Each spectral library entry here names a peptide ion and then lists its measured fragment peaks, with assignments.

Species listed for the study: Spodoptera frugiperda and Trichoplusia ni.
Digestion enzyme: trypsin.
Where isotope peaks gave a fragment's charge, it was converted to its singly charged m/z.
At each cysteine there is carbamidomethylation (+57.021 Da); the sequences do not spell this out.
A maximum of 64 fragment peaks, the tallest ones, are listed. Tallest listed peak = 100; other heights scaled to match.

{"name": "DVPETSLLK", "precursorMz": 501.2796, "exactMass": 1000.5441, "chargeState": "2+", "moz": [110.072, 120.081, 127.087, 129.102, 130.086, 136.076, 142.086, 146.060, 147.113, 157.134, 169.097, 173.129, 174.055, 174.067, 175.086, 175.119, 183.056, 187.108, 195.089, 197.128, 199.108, 199.180, 201.124, 215.103, 215.138, 227.103, 242.150, 243.134, 260.197, 263.139, 284.160, 302.172, 310.139, 328.149, 348.166, 359.203, 373.281, 394.185, 397.172, 409.208, 413.202, 415.182, 460.313, 482.255, 492.248, 510.256, 528.267, 561.361, 564.316, 613.357, 620.285, 623.340, 637.309, 641.351, 672.393, 679.340, 690.403, 699.415, 724.339, 769.443, 787.456, 800.458, 808.382, 1011.487], "h": [13, 13, 7, 23, 15, 6, 8, 3, 26, 3, 6, 4, 2, 2, 5, 12, 4, 100, 5, 4, 19, 2, 7, 9, 6, 20, 6, 3, 14, 4, 6, 6, 5, 14, 3, 4, 3, 3, 6, 3, 3, 7, 5, 6, 5, 11, 10, 24, 3, 5, 3, 3, 3, 3, 4, 6, 22, 4, 9, 7, 72, 2, 4, 3], "ion": ["", "", "", "y(1)-H2O", "y(1)-NH3", "", "", "", "y(1)", "", "", "int(SL-CO)", "", "", "", "", "", "a(2)", "", "int(VP)", "int(PE-CO)", "", "int(SL)", "b(2)", "", "int(PE)", "", "", "y(2)", "", "a(3)", "int(TSL)", "int(PET-H2O)", "int(PET)", "", "", "y(3)", "", "", "", "", "int(PETS)", "y(4)", "", "", "", "int(PETSL)", "y(5)", "", "", "", "", "", "int(PETSLL)", "y(6)-H2O", "", "y(6)", "", "", "y(7)-H2O", "y(7)", "", "", ""]}
Posterior probability: 0.99

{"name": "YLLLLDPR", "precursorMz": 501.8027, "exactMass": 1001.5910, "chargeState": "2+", "moz": [110.072, 120.081, 129.103, 130.087, 136.076, 147.113, 158.093, 175.119, 199.181, 227.176, 233.165, 249.160, 252.110, 254.161, 255.145, 263.102, 272.172, 277.155, 288.202, 342.204, 390.239, 435.272, 550.298, 581.242, 613.368, 649.307, 666.332, 694.327, 697.367, 726.451], "h": [5, 10, 4, 1, 38, 2, 2, 13, 7, 5, 1, 33, 1, 2, 5, 1, 100, 20, 1, 1, 3, 4, 2, 3, 5, 2, 2, 2, 4, 9], "ion": ["", "", "", "", "imm(Y)", "", "y(1)-NH3", "y(1)", "int(LL-CO)", "int(LL)", "", "a(2)", "", "y(2)-H2O", "y(2)-NH3", "", "y(2)", "b(2)", "", "int(LLD)", "b(3)", "", "", "", "y(5)", "", "", "", "", "y(6)"]}
Posterior probability: 0.95

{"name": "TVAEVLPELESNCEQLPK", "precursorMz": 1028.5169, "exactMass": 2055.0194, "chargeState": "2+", "moz": [120.081, 129.103, 147.113, 171.113, 173.129, 175.119, 183.113, 183.149, 201.087, 201.123, 226.119, 226.155, 227.103, 229.119, 244.166, 254.150, 272.161, 284.123, 296.197, 300.156, 312.156, 340.187, 357.249, 369.214, 371.231, 373.209, 383.193, 397.208, 399.224, 401.204, 404.122, 418.142, 436.233, 469.220, 472.277, 482.259, 496.278, 500.273, 506.273, 514.288, 595.346, 670.308, 774.384, 829.423, 830.441, 888.424, 907.462, 965.420, 975.457, 976.435, 1044.523, 1069.426, 1087.434, 1104.499, 1115.565, 1172.529, 1200.523, 1217.585, 1228.641, 1426.677, 1443.677, 1556.764, 1942.985, 2057.073], "h": [6, 9, 9, 7, 22, 9, 6, 5, 33, 34, 6, 6, 15, 8, 30, 6, 28, 9, 10, 50, 5, 10, 8, 8, 6, 7, 35, 13, 5, 51, 7, 6, 7, 7, 10, 27, 12, 21, 16, 6, 10, 6, 5, 15, 8, 8, 6, 6, 10, 9, 15, 5, 18, 12, 13, 8, 21, 10, 7, 8, 100, 17, 13, 14], "ion": ["", "y(1)-H2O", "y(1)", "int(VA)", "a(2)", "", "b(2)-H2O", "", "int(AE)", "b(2)", "", "y(2)-H2O", "int(PE)", "int(EV)", "y(2)", "b(3)-H2O", "b(3)", "", "", "int(VAE)", "", "int(LPE)", "y(3)", "", "", "a(4)", "b(4)-H2O", "", "int(VAEV)", "b(4)", "int(NCE)", "int(CEQ)", "", "", "a(5)", "b(5)-H2O", "", "b(5)", "", "", "b(6)-H2O", "int(PELESN)", "y(6)", "", "", "y(7)", "", "", "y(8)", "", "", "", "", "y(9)", "", "", "", "y(10)", "", "", "y(12)", "y(13)", "", ""]}
Posterior probability: 0.99

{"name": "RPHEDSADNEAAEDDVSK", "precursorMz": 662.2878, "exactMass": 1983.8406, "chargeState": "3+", "moz": [110.071, 115.087, 129.102, 130.086, 143.081, 147.113, 173.092, 185.055, 187.108, 195.113, 201.087, 216.098, 216.134, 226.082, 230.077, 234.144, 244.092, 254.161, 267.109, 316.112, 333.213, 342.092, 360.103, 373.209, 391.219, 413.123, 431.138, 448.240, 520.262, 530.209, 563.266, 567.233, 635.288, 655.229, 674.297, 692.309, 694.326, 704.310, 722.320, 747.345, 763.347, 769.270, 775.349, 793.357, 834.383, 890.371, 908.384, 945.414, 963.423, 977.406, 987.390, 994.433, 1003.412, 1005.403, 1022.425, 1106.449, 1116.432, 1123.473, 1134.444, 1151.469, 1159.473, 1177.487, 1205.480, 1222.507], "h": [9, 5, 20, 8, 6, 14, 7, 5, 6, 5, 14, 4, 9, 9, 9, 45, 10, 100, 7, 5, 21, 11, 9, 10, 13, 5, 14, 16, 12, 5, 22, 5, 41, 5, 9, 30, 4, 32, 46, 8, 69, 5, 15, 27, 44, 16, 94, 4, 6, 8, 6, 5, 8, 28, 58, 8, 9, 9, 26, 36, 5, 8, 12, 6], "ion": ["imm(H)", "int(AA-CO)", "y(1)-H2O", "y(1)-NH3", "int(AA)", "y(1)", "int(EA-CO)", "", "b(3)-H2O 2+", "", "int(EA)", "int(NE-CO)", "y(2)-H2O", "int(NE-H2O)", "int(DN)", "y(2)", "int(NE)", "b(2)", "int(HE)", "int(AED)", "y(3)", "int(EDD-H2O)", "int(EDD)", "b(3)-H2O", "b(3)", "", "int(AEDD)", "y(4)", "b(4)", "", "y(5)", "b(10)-H2O 2+", "b(5)", "", "y(6)-H2O", "y(6)", "a(6)", "b(6)-H2O", "b(6)", "", "y(7)", "", "b(7)-H2O", "b(7)", "y(8)", "b(8)-H2O", "b(8)", "y(9)-H2O", "y(9)", "", "", "a(9)", "", "b(9)-NH3", "b(9)", "", "", "a(10)", "b(10)-NH3", "b(10)", "", "", "b(11)-NH3", "b(11)"]}
Posterior probability: 0.99